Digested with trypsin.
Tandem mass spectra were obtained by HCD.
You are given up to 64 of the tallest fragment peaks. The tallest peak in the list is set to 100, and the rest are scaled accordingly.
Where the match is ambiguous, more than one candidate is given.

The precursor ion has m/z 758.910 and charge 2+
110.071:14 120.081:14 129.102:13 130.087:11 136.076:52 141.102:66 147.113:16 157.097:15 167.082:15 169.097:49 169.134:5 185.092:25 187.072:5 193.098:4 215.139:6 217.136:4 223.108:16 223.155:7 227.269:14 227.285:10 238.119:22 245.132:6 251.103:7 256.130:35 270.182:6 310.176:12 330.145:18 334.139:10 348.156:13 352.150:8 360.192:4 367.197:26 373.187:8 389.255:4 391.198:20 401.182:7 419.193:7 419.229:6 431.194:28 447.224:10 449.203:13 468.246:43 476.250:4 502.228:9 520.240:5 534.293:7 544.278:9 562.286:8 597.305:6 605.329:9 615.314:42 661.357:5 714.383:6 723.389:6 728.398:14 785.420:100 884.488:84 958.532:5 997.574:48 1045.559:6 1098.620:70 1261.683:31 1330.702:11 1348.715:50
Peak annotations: 147.113 -> y1, 310.176 -> y2, 367.197 -> y3, 468.246 -> y4, 615.314 -> y5, 728.398 -> y6, 785.420 -> y7, 884.488 -> y8, 997.574 -> y9, 1098.620 -> y10, 1261.683 -> y11, 1348.715 -> y12, 723.389 -> y13²⁺, 169.097 -> b2, 256.130 -> b3, 419.193 -> b4, 520.240 -> b5, 129.102 -> y1-H2O, 130.087 -> y1-NH3, 597.305 -> y5-H2O, 1330.702 -> y12-H2O, 238.119 -> b3-H2O, 401.182 -> b4-H2O, 502.228 -> b5-H2O, 714.383 -> b7-H2O, 141.102 -> a2, 391.198 -> a4, 157.097 -> internal VG, 167.082 -> internal PS-H2O, 185.092 -> internal PS, 215.139 -> internal TL, 223.108 -> internal SY-CO, 251.103 -> internal SY, 270.182 -> internal LVG, 330.145 -> internal PSY-H2O, 334.139 -> internal SYT-H2O, 348.156 -> internal PSY, 352.150 -> internal SYT, 419.229 -> internal GLFT, 449.203 -> internal PSYT, 562.286 -> internal PSYTL, 661.357 -> internal PSYTLV, 120.081 -> Imm-F, 136.076 -> Imm-Y
Best hit: APSYTLVGLFTGYK, 99%
Modified residues: none; Calculated monoisotopic mass: 1515.7973 Da; Explained intensity: 86%; Bonds covered: 13 of 13; Neutral mass: 1515.805 Da